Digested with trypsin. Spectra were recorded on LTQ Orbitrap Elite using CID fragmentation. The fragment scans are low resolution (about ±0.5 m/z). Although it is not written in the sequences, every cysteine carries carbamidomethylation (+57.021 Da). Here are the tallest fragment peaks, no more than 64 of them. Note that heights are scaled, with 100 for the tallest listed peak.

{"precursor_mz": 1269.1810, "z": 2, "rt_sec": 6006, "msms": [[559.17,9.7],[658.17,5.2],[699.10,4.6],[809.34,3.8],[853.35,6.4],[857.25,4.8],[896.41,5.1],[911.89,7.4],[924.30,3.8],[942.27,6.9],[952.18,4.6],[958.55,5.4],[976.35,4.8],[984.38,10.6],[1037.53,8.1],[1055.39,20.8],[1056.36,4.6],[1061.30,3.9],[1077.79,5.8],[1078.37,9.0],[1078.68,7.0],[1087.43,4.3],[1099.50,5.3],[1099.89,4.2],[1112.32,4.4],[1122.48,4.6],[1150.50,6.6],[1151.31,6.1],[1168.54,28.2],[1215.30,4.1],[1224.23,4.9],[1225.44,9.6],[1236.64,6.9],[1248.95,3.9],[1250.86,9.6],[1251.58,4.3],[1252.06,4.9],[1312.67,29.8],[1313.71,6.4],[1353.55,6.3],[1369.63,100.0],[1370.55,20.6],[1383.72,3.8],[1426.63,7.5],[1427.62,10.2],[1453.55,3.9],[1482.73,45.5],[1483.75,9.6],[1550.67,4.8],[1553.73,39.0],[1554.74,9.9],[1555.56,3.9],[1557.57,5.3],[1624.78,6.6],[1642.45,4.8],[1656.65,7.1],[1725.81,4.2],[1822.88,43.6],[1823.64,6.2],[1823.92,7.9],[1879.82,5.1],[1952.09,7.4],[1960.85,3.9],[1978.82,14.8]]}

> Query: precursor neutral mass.
2536.347 Da, calculated as (m/z − 1.00728) × 2.

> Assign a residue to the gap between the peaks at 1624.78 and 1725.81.
A difference of 101.03 is observed; it matches threonine (T), residue mass 101.05.

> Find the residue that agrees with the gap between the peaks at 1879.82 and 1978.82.
A residue mass of 99.07, that of valine (V), matches the observed gap of 99.00.

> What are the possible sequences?
- ILIMDEPTAALGPQETAQVGELIK - 99%

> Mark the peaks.
1369.63 [y13] | 1482.73 [y14] | 1822.88 [y18] | 1553.73 [y15] | 1312.67 [y12] | 1168.54 [b11] | 1055.39 [b10] | 1370.55 [y13 M+1] | 1978.82 [b19] | 984.38 [b9] | 1554.74 [y15 M+1] | 559.17 [y5] | 1483.75 [y14 M+1] | 1225.44 [b12] | 1037.53 [b10-H2O] | 911.89 [y18²⁺] | 1624.78 [y16] | 1150.50 [b11-H2O] | 1313.71 [y12 M+1] | 958.55 [y9] | 1099.50 [y21²⁺] | 658.17 [y6] | 1879.82 [b18] | 976.35 [y19²⁺] | 1056.36 [b10 M+1] | 1087.43 [y10] | 1725.81 [y17] | 1960.85 [b19-H2O]

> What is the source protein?
ABC transporter ATP-binding protein (A4U53_02960, A0A179BS24, Rhizobium leguminosarum), residues 167 to 190 (not unique: other genes encoding it, 6).

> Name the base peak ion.
Ion y13 is the peak at m/z 1369.63: the last 13 residues (GPQETAQVGELIK), charge 1+.